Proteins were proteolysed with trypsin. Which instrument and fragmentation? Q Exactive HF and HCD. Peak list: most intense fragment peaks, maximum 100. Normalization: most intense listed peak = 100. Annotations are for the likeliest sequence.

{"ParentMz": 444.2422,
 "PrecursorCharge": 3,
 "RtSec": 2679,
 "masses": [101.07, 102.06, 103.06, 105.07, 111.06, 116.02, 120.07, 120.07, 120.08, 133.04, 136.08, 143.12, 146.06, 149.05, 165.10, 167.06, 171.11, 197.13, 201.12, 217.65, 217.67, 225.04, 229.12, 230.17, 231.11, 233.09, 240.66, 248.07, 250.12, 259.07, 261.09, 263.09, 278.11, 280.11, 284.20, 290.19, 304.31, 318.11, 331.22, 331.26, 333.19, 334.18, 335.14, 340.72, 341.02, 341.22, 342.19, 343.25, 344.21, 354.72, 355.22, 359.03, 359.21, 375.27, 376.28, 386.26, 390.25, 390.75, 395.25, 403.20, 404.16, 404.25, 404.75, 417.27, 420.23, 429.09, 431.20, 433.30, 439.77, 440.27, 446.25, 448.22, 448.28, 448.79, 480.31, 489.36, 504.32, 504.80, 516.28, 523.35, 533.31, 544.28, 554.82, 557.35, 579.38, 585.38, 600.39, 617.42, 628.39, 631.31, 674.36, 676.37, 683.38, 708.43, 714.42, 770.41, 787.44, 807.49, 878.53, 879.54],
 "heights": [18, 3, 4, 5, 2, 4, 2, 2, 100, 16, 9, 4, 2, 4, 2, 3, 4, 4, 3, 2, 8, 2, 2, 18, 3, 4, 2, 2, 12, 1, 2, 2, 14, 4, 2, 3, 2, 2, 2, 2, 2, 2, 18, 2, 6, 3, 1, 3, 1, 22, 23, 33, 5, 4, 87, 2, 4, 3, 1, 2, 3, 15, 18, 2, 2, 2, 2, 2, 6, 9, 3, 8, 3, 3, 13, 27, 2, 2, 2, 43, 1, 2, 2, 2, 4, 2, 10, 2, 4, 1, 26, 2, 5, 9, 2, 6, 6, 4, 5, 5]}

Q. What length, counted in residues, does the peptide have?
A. The peptide is 9 residues long.

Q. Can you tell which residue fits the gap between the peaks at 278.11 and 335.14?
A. Peak-to-peak difference 57.03; matches glycine (G), residue mass 57.02.

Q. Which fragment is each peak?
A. 376.28 [y1+] | 523.35 [y2+] | 683.38 [y3+] | 342.19 [y3++] | 770.41 [y4+] | 278.11 [b2+] | 335.14 [b3+] | 448.22 [b4+] | 261.09 [b2-NH3+] | 318.11 [b3-NH3+] | 431.20 [b4-NH3+] | 544.28 [b5-NH3+] | 631.31 [b6-NH3+] | 250.12 [a2+] | 420.23 [a4+] | 143.12 [internal-GL-CO] | 171.11 [internal-GL] | 201.12 [internal-LS] | 248.07 [internal-SC[Carbamidomethyl]] | 284.20 [internal-GLL] | 334.18 [internal-YGL] | 120.08 [imm F] | 133.04 [imm C(cam)] | 136.08 [imm Y] | 230.17 [tag ion]

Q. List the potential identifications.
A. NYGLLSC[Carbamidomethyl]FK[TMT6plex] (confidence 99%)

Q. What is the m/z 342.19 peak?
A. The m/z 342.19 peak is y3++, meaning the last 3 residues (CFK), charge 2+.

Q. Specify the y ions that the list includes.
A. y1, y2, y3 and y4.

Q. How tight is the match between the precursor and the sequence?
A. Calculated m/z 444.2391 implies an error of +7.0 ppm.